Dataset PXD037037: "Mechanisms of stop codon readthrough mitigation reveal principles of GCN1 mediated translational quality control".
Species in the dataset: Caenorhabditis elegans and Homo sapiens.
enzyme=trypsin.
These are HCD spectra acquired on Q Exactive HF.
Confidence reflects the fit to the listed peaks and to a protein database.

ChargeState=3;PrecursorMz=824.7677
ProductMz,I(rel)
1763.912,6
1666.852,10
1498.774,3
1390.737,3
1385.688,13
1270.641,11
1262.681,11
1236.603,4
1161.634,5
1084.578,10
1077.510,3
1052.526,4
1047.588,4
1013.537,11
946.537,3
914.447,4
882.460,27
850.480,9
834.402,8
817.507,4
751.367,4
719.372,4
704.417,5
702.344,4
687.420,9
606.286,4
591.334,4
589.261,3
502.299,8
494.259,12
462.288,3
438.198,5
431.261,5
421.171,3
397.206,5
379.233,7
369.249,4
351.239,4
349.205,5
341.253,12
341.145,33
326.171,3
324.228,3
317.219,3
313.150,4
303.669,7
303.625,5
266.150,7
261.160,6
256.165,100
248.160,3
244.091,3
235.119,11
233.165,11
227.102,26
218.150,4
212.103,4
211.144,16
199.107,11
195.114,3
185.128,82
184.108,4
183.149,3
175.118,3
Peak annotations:
y2 +AK 218.150
y3 +V 317.219
y4 +N 431.261
y5 +A 502.299
y6 +K(+57.02) 687.420
y7 +Y 850.480
y8 +Y 1013.537
y9 +A 1084.578
y10 +W 1270.641
y11 +D 1385.688
y12 +I 1498.774
y14 +PA 1666.852
y15 +P 1763.912
y15(2+) 882.460
y18(2+) +PEN 1052.526
b2 +LA 185.128
b3 +A 256.165
b4 +L 369.249
b4-H2O 351.239
a4 341.253
internal LP-CO 183.149
internal NP-CO 184.108
internal PP 195.114
internal PE-CO 199.107
internal LP 211.144
internal NP 212.103
internal PE 227.102
internal EN 244.091
internal PPA 266.150
internal PEN 341.145
internal PPAI 379.233
internal PAID 397.206
internal PENP 438.198
internal PPAID 494.259
internal PENPPA 606.286
Shortlist:
  LAALPENPPAIDWAYYK(+57.02)ANVAK (very likely, 90%)
Formula: C116H174N28O32
Theoretical neutral mass: 2471.2849 Da
Error: -1.5 ppm
Bond coverage: 16 of 21
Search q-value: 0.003
Observed mass: 2471.281 Da
Order not fixed by the main ion series: L1-A2, P5-N7, P9-A10, A21-K22